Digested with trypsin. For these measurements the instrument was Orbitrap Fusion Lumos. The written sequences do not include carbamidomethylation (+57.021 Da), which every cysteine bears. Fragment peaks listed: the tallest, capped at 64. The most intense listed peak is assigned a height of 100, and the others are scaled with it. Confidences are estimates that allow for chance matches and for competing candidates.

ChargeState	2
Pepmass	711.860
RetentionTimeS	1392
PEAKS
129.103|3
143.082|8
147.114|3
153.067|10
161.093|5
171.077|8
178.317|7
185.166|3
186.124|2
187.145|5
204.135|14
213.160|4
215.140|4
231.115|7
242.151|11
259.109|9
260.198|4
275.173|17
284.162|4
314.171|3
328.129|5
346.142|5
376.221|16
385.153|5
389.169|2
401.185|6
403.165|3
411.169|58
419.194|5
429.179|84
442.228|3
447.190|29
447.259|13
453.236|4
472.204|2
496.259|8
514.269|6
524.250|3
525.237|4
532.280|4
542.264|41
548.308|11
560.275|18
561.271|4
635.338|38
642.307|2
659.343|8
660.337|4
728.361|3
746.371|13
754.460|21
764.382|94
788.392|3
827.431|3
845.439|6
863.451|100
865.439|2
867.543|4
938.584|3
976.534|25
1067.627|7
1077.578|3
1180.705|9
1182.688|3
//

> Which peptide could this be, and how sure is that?
  (pyro)-QFSTLVESTATAGK - 0.99

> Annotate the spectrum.
ion	m/z
y1	147.114
y2	204.135
y3	275.173
y4	376.221
y5	447.259
y6	548.308
y7	635.338
y8	764.382
y9	863.451
y10	976.534
y11	1077.578
b2	259.109
b3	346.142
b4	447.190
b5	560.275
b6	659.343
b7	788.392
y1-H2O	129.103
y2-H2O	186.124
y8-H2O	746.371
y9-H2O	845.439
b3-H2O	328.129
b4-H2O	429.179
b5-H2O	542.264
a2	231.115
a4	419.194
a5	532.280
int. LV-CO	185.166
int. TL-CO	187.145
int. LV	213.160
int. TL	215.140
int. ESTA	389.169

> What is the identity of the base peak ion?
The peak at m/z 863.451 is the ion y9, which here means the last 9 residues (VESTATAGK), charge 1+.